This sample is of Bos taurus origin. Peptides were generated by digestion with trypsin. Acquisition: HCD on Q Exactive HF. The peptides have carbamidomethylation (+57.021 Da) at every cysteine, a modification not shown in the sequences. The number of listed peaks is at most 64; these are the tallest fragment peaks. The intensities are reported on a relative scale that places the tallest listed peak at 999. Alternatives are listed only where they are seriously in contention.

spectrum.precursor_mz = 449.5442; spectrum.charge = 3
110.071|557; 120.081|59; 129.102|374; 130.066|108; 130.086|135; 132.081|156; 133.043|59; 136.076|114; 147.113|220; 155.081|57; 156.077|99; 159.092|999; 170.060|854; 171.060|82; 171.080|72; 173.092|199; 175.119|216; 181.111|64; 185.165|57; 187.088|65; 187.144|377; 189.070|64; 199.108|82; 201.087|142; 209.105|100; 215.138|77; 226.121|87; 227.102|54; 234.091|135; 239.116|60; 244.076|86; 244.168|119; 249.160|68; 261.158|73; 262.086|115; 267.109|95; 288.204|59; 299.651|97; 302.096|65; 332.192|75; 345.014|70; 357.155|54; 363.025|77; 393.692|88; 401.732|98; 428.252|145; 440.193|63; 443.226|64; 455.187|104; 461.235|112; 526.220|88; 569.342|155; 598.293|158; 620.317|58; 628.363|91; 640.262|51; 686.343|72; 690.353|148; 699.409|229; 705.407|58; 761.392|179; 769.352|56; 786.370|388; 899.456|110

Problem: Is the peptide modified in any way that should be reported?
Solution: Nope.

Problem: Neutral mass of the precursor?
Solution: 1345.611 Da, i.e. (m/z − 1.00728) × 3.

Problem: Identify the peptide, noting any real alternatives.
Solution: WCTISTHEANK
Match confidence: 0.99

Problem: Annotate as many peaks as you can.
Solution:
| m/z | ion |
|---|---|
| 110.07 | immonium H |
| 129.10 | y1-H2O |
| 130.09 | y1-NH3 |
| 133.04 | immonium C(cam) |
| 147.11 | y1 |
| 159.09 | immonium W |
| 261.16 | y2 |
| 299.65 | y5^2 |
| 332.19 | y3 |
| 393.69 | y7^2 |
| 443.23 | y4-H2O |
| 455.19 | int(STHE) |
| 461.24 | y4 |
| 598.29 | y5 |
| 769.35 | y7-NH3 |
| 786.37 | y7 |
| 899.46 | y8 |